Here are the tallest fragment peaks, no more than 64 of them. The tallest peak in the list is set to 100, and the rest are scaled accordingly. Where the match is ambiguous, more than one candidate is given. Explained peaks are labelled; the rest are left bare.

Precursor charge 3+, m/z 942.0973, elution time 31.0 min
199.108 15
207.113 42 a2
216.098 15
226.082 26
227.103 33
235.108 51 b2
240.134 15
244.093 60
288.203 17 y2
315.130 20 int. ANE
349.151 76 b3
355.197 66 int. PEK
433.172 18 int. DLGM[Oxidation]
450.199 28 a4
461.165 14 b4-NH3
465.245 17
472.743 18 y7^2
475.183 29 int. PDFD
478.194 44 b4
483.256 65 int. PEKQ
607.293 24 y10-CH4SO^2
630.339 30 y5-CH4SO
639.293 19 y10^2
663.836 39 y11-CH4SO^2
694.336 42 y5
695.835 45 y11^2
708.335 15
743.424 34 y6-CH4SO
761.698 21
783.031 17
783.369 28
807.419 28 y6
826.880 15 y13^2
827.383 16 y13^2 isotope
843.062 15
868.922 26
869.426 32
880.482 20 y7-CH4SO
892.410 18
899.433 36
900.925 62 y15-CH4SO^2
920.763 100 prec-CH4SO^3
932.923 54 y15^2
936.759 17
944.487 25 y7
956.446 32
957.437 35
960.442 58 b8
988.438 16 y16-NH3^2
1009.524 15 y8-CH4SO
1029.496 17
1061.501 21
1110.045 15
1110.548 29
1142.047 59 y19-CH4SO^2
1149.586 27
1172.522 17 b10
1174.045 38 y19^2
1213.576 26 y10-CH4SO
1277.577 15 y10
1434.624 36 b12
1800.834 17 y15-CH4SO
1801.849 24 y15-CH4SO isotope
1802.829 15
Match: YANEPEKQPDFDLGM[Oxidation]EHLC[Carbamidomethyl]M[Oxidation]VLR
Confidence: 99%
Runners-up: nothing close
Mods: oxidation on M15, carbamidomethylation on C19 and oxidation on M20
Calculated monoisotopic mass: 2823.2666 Da
Error: +1.2 ppm
Bonds covered: 11 of 22
Species: Coprothermobacter proteolyticus
Measured neutral mass: 2823.270 Da

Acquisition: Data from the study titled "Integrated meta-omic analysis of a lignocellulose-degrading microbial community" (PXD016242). Sample details: organism: SEM1b microbial consortium (Ruminiclostridium thermocellum, Coprothermobacter proteolyticus, Methanothermobacter thermautotrophicus and others); material: cells from culture; medium: spruce cellulose medium; time: 38 h. Protease for the digest: trypsin. Note that the data were acquired on Q Exactive with HCD fragmentation.